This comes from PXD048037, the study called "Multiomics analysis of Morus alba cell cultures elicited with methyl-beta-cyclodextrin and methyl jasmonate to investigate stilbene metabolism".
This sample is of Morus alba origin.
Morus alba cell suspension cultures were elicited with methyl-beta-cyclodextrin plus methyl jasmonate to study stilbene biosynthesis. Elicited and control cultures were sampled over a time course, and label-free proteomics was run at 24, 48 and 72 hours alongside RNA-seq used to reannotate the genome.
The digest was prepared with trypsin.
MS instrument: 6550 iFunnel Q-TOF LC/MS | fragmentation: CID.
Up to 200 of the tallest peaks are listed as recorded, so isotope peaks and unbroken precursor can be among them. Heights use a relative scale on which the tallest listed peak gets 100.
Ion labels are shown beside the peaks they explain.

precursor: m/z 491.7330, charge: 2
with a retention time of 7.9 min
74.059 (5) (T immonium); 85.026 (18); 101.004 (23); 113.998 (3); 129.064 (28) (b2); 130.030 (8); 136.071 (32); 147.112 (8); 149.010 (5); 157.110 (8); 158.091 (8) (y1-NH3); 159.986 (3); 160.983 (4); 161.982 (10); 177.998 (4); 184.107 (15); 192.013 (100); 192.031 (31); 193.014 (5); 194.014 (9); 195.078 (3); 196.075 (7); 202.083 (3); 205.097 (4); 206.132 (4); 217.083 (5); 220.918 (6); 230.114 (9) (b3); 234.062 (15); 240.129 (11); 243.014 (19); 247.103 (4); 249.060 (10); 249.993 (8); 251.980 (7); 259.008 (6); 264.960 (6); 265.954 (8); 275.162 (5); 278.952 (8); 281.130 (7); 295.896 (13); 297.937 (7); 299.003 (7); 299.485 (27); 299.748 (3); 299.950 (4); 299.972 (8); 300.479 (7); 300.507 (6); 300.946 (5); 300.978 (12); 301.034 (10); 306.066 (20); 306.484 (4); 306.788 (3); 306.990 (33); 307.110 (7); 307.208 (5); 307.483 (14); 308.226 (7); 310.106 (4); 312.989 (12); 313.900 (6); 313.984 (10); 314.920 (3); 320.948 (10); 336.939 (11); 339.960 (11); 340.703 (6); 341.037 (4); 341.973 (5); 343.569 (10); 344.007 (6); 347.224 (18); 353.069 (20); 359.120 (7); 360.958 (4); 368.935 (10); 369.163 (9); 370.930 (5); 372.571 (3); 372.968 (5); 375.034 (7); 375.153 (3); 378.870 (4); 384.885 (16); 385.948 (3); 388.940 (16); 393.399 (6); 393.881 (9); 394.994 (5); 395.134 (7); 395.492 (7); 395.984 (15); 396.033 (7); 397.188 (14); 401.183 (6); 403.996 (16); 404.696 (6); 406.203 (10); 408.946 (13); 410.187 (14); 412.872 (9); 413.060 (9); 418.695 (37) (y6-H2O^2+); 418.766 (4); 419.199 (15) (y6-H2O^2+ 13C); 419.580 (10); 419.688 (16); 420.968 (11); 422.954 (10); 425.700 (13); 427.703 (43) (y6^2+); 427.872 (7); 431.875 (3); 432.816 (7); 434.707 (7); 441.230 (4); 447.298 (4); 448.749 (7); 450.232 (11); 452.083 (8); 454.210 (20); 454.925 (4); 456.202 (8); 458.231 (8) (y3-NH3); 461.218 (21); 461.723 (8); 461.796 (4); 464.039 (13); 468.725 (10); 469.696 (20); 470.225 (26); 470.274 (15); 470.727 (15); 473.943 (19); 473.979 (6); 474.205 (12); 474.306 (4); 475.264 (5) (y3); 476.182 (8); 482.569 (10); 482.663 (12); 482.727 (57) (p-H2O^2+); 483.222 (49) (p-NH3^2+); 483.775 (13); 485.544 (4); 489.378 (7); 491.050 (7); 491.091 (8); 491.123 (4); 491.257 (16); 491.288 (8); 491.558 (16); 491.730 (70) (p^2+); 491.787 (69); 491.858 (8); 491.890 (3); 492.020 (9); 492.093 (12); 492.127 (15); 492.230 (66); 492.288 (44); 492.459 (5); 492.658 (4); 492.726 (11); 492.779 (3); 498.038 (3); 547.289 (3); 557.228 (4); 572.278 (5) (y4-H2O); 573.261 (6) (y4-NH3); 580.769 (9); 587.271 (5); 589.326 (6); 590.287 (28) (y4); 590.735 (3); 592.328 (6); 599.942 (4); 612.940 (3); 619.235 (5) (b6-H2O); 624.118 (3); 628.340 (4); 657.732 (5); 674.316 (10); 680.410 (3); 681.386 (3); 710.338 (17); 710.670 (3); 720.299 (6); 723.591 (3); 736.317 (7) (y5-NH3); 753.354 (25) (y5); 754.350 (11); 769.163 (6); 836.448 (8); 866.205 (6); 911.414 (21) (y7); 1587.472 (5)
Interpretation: AGTYDEK[Carbamyl]R (strong)
PTMs: carbamylation on K7; Monoisotopic mass: 981.4516 Da; Explained intensity: 19%; Cleavages seen: 5 of 7; Observed mass: 981.451 Da